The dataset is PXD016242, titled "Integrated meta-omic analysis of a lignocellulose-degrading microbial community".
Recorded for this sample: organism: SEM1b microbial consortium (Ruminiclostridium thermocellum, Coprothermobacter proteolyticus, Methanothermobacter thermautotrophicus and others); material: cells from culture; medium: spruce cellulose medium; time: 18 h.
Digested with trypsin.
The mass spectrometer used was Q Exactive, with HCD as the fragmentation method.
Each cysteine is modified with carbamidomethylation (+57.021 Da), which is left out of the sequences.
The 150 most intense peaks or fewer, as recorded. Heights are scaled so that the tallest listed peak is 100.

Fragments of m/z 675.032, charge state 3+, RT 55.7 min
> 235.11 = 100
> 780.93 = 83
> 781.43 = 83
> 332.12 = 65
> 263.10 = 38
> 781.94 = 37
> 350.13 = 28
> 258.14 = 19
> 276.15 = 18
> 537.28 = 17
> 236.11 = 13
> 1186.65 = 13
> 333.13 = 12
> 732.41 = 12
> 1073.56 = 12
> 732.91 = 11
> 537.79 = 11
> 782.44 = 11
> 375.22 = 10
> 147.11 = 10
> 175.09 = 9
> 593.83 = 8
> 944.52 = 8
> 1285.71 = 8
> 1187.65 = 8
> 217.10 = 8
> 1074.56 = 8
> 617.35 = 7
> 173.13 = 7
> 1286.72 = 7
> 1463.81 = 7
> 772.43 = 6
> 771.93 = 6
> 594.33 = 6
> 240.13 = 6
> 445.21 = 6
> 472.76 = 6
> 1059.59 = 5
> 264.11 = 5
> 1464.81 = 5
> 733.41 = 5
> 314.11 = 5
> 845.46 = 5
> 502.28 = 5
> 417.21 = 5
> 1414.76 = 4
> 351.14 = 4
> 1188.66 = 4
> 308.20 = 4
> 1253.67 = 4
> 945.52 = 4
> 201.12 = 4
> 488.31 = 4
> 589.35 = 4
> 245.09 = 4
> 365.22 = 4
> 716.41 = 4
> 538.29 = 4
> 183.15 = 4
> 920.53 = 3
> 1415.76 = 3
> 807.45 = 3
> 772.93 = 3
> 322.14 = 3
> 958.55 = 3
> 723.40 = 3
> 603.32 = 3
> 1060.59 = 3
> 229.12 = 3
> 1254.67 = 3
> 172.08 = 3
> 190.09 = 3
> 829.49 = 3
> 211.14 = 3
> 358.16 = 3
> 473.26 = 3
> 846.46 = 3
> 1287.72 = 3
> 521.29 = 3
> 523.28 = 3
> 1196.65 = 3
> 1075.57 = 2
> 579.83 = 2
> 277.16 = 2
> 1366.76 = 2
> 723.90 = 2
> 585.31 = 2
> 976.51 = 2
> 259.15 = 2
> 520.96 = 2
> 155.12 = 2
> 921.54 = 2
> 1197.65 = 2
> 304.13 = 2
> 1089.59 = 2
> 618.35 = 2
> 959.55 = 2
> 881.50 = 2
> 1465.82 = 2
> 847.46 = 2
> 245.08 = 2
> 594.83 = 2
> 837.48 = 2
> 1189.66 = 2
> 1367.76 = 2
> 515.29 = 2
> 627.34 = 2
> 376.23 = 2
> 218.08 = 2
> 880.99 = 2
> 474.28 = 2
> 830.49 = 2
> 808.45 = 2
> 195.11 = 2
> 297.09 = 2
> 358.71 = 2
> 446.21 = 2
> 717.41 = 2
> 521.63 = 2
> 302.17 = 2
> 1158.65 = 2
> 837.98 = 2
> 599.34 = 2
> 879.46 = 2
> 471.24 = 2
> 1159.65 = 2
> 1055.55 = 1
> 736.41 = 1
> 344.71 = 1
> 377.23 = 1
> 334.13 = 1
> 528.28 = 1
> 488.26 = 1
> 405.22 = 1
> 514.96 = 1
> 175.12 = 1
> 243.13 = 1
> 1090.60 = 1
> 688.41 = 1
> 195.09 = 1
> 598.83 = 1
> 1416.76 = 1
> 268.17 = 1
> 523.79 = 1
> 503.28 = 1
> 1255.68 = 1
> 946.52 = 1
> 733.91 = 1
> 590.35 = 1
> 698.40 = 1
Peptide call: DFSLPPLGHTILDELVEK
Est. probability: 0.99
Mods: none
Molecular formula: C93H147N21O29
From protein: Phosphopentomutase (deoB, B5Y8P0)
Residues: 212-229
Species: Coprothermobacter proteolyticus
Precursor neutral mass: 2022.074 Da
Residues whose order the peaks leave open: D1-F2, L12-D13
Ions assigned:
- a2, 235.11
- y14^2, 780.93
- y14^2+i, 781.43
- b3-H2O, 332.12
- b2, 263.10
- y14^2+2i, 781.94
- b3, 350.13
- y2-H2O, 258.14
- y2, 276.15
- a2+i, 236.11
- b3-H2O+i, 333.13
- y13^2, 732.41
- y13^2+i, 732.91
- y14^2+3i, 782.44
- y3, 375.22
- y1, 147.11
- y5, 617.35
- int SL-CO, 173.13
- y13, 1463.81
- y14-H2O^2+i, 772.43
- y14-H2O^2, 771.93
- b4-H2O, 445.21
- y9, 1059.59
- b2+i, 264.11
- y13+i, 1464.81
- y13^2+2i, 733.41
- y7, 845.46
- int PPLGH, 502.28
- b3+i, 351.14
- int LPP, 308.20
- y11, 1253.67
- int SL, 201.12
- y4, 488.31
- b2-H2O, 245.09
- int PPLG, 365.22
- int LP-CO, 183.15
- y14-H2O^2+2i, 772.93
- a3, 322.14
- y8, 958.55
- y13-H2O^2, 723.40
- int PPLGHT, 603.32
- y9+i, 1060.59
- int LD, 229.12
- y11+i, 1254.67
- int LP, 211.14
- int LDE, 358.16
- y7+i, 846.46
- y9-H2O^2, 521.29
- y10, 1196.65
- y2+i, 277.16
- y12, 1366.76
- y13-H2O^2+i, 723.90
- y2-H2O+i, 259.15
- y10+i, 1197.65
- y5+i, 618.35
- y8+i, 959.55
- y16^2+i, 881.50
- y13+2i, 1465.82
- y7+2i, 847.46
- int DE, 245.08
- y15^2, 837.48
- y12+i, 1367.76
- y11^2, 627.34
- y3+i, 376.23
- y16^2, 880.99
- int PP, 195.11
- b4-H2O+i, 446.21
- y15^2+i, 837.98
- y5-H2O, 599.34
- int ILDE, 471.24
- b3-H2O+2i, 334.13
- int PLGH, 405.22
- int EL, 243.13
- int GH, 195.09
- y10^2, 598.83
- int PLG, 268.17
- int PPLGH+i, 503.28
- y11+2i, 1255.68
- y13^2+3i, 733.91